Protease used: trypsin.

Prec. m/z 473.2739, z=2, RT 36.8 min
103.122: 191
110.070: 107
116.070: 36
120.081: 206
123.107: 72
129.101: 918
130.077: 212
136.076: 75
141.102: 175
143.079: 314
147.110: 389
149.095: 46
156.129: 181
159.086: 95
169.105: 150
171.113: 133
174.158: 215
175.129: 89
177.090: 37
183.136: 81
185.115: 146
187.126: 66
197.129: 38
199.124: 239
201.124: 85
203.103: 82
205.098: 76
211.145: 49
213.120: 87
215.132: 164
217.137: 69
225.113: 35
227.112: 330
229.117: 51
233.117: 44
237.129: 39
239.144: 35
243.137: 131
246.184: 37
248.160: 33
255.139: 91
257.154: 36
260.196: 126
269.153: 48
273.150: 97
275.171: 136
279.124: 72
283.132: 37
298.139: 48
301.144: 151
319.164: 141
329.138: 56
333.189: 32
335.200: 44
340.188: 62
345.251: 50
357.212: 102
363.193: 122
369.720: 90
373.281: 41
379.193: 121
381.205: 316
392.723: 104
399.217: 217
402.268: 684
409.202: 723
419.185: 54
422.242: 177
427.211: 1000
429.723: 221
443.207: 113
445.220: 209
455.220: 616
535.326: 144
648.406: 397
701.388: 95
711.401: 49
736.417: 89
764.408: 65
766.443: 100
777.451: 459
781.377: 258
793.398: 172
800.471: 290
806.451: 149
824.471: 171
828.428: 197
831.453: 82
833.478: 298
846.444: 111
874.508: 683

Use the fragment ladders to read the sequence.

Neutral precursor mass: 944.533 Da, from m/z 473.2739 at charge 2+.

y series (read from the C-terminus; start 19.018, water plus a proton):
y(n) 275.171: +256.153 = a gap, perhaps K + Q
y(n) 422.242: +147.071 = F
y(n) 535.326: +113.084 = L/I
y(n) 648.406: +113.080 = L/I
y(n) 777.451: +129.045 = E
y(n) 874.508: +97.057 = P
From the final y ion to the full peptide (MH+): 71.03 = A

So far the sequence reads APELLF{256.153}, with masses in place of the unread parts. Leu and Ile weigh the same, so both are written L.

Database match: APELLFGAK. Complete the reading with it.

GAK weighs 256.154, for the gap of 256.153.
The peptide's calculated mass is 944.533 Da.

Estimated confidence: 99%
Matched peaks: [(275.171, "y3"), (422.242, "y4"), (535.326, "y5"), (648.406, "y6"), (777.451, "y7"), (874.508, "y8"), (298.139, "b3"), (129.101, "y1-H2O"), (201.124, "y2-NH3"), (141.102, "a2"), (120.081, "immonium F")]